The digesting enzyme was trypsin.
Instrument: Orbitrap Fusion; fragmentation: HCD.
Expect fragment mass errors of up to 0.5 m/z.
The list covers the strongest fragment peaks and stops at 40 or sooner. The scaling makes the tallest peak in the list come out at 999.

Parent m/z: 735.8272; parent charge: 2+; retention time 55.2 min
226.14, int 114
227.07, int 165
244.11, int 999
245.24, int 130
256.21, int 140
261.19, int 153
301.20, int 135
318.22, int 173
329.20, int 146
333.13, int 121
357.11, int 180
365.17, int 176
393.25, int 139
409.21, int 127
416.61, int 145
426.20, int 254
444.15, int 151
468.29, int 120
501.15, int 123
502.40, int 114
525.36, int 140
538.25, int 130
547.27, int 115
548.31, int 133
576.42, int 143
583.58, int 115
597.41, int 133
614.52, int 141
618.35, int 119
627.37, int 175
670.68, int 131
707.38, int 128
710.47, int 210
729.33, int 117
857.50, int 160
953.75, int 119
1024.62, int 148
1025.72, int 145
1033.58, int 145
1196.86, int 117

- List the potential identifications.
  1. DQISVAFGDGYGNQ, probability 99%

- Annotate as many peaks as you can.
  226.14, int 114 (b2-18)
227.07, int 165 (b2-17)
244.11, int 999 (b2)
245.24, int 130 (n/a)
256.21, int 140 (n/a)
261.19, int 153 (y2)
301.20, int 135 (y3-17)
318.22, int 173 (y3)
329.20, int 146 (a3)
333.13, int 121 (n/a)
357.11, int 180 (b3)
365.17, int 176 (n/a)
393.25, int 139 (n/a)
409.21, int 127 (n/a)
416.61, int 145 (n/a)
426.20, int 254 (b4-18)
444.15, int 151 (b4)
468.29, int 120 (n/a)
501.15, int 123 (n/a)
502.40, int 114 (n/a)
525.36, int 140 (b5-18)
538.25, int 130 (y5)
547.27, int 115 (n/a)
548.31, int 133 (n/a)
576.42, int 143 (n/a)
583.58, int 115 (n/a)
597.41, int 133 (b6-17)
614.52, int 141 (b6)
618.35, int 119 (n/a)
627.37, int 175 (n/a)
670.68, int 131 (n/a)
707.38, int 128 (n/a)
710.47, int 210 (y7)
729.33, int 117 (n/a)
857.50, int 160 (y8)
953.75, int 119 (n/a)
1024.62, int 148 (n/a)
1025.72, int 145 (n/a)
1033.58, int 145 (n/a)
1196.86, int 117 (n/a)

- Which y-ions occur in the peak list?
  y2, y3, y5, y7 and y8.

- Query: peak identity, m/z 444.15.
  Ion: b4. m/z: 444.15. Corresponds to the first 4 residues (DQIS), charge 1+.